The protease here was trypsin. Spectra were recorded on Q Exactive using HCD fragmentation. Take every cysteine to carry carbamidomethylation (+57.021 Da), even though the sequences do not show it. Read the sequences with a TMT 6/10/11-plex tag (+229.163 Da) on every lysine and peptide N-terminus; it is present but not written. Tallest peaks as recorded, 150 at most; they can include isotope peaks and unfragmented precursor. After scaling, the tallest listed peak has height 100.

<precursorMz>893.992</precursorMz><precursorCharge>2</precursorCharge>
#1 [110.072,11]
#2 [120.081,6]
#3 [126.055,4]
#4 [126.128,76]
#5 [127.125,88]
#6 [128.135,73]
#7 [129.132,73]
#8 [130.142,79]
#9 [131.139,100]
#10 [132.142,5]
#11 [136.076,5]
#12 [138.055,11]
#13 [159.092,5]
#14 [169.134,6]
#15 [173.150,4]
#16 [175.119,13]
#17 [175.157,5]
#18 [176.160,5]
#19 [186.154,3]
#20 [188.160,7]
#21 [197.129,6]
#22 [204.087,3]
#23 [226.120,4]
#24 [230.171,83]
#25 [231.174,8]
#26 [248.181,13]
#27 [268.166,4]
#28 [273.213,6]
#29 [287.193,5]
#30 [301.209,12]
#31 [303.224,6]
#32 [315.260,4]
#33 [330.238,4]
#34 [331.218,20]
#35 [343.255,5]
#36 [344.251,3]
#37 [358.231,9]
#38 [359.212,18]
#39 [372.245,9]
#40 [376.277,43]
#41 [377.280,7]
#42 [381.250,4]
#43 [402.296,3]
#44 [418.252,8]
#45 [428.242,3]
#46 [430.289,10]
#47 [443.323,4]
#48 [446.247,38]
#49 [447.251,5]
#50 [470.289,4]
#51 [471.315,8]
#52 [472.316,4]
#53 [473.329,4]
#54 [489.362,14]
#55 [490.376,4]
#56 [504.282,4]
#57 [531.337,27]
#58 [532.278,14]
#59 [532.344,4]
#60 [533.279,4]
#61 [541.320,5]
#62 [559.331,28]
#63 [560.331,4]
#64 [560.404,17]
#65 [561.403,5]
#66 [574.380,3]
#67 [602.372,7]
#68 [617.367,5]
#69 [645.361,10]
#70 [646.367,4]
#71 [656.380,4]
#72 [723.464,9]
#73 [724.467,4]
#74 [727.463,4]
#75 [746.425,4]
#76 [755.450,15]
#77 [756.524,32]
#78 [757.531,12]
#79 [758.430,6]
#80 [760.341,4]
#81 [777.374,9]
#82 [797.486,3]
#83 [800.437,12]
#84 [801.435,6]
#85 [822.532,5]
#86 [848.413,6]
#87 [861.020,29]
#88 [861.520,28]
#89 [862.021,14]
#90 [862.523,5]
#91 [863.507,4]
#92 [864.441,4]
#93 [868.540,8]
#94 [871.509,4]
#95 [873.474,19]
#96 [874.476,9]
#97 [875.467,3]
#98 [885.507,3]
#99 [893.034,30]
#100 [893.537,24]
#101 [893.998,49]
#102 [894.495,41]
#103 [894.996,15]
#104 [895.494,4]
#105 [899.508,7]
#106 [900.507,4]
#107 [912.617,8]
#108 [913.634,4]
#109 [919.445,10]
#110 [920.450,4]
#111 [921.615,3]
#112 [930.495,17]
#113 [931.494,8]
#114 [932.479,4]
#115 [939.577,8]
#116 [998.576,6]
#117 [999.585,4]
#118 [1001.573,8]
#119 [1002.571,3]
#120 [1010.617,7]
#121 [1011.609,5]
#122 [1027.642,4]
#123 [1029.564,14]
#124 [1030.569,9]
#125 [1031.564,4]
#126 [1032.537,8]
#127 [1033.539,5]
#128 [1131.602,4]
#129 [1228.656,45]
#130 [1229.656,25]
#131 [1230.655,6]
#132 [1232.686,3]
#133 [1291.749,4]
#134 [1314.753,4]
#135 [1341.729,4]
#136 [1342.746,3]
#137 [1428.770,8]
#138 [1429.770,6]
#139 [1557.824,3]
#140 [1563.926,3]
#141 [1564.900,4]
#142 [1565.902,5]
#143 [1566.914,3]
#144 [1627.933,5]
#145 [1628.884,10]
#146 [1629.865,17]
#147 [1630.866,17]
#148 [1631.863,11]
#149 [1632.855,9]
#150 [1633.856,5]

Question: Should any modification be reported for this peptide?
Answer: No, none.

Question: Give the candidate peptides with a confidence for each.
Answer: ESLPVIAAPSMWTR (99%)

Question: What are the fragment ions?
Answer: 126.128 -> reporter, 127.125 -> reporter, 128.135 -> reporter, 129.132 -> reporter, 130.142 -> reporter, 131.139 -> reporter, 132.142 -> reporter M+1, 159.092 -> immonium W, 175.119 -> y1, 230.171 -> tag ion, 231.174 -> tag ion M+1, 331.218 -> a1, 359.212 -> b1, 381.250 -> int. PVIA, 418.252 -> a2, 428.242 -> b2-H2O, 446.247 -> b2, 447.251 -> b2 M+1, 531.337 -> a3, 532.344 -> a3 M+1, 541.320 -> b3-H2O, 559.331 -> b3, 560.331 -> b3 M+1, 656.380 -> b4, 727.463 -> a5, 755.450 -> b5, 760.341 -> y6-NH3, 777.374 -> y6, 848.413 -> y7, 868.540 -> b6, 893.998 -> precursor 2+, 894.495 -> precursor 2+ M+1, 894.996 -> precursor 2+ M+2, 895.494 -> precursor 2+ M+3, 919.445 -> y8, 920.450 -> y8 M+1, 939.577 -> b7, 1010.617 -> b8, 1032.537 -> y9, 1033.539 -> y9 M+1, 1131.602 -> y10, 1228.656 -> y11, 1229.656 -> y11 M+1, 1230.655 -> y11 M+2, 1341.729 -> y12, 1428.770 -> y13, 1429.770 -> y13 M+1

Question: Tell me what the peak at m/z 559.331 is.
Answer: Ion: b3. m/z: 559.331. Corresponds to the first 3 residues (ESL), charge 1+.